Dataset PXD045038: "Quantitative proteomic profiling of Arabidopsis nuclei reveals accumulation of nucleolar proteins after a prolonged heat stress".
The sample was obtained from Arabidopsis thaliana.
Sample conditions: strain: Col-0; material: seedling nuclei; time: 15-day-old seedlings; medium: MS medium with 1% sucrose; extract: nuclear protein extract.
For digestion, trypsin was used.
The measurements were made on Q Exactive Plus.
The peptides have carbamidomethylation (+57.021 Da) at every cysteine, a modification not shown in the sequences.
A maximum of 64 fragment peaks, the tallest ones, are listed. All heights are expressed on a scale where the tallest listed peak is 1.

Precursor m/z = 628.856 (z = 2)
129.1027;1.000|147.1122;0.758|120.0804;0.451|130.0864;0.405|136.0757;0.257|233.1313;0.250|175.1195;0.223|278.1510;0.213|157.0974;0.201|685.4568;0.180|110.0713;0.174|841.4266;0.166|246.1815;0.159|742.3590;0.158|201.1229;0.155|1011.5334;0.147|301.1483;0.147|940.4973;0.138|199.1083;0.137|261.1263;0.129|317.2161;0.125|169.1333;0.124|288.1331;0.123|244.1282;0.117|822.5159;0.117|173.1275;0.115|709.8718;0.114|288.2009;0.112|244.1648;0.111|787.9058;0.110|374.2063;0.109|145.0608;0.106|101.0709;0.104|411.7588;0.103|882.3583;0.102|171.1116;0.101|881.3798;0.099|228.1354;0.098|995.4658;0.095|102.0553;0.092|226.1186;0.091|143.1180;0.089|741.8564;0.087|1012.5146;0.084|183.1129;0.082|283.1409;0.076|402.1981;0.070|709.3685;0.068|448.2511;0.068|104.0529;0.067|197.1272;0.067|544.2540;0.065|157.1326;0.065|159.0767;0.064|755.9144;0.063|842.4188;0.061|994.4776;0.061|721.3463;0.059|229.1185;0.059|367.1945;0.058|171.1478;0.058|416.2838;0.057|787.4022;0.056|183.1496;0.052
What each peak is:
y1	147.11
y2	246.18
y3	317.22
y4	416.28
y7	685.46
y8	822.52
y8^2+	411.76
b2	159.08
b7	742.36
b8	841.43
b9	940.50
b10	1011.53
y1-18	129.10
y1-17	130.09
b3-18	288.13
a3	278.15
immonium E	102.06
immonium H	110.07
immonium F	120.08
Putative peptide: ASFEHGLVVAVK [high]
Modified residues: none
Chemical formula: C58H93N15O16
Monoisotopic mass: 1255.6925 Da
Explained intensity: 50%
Bond coverage: 8 of 11
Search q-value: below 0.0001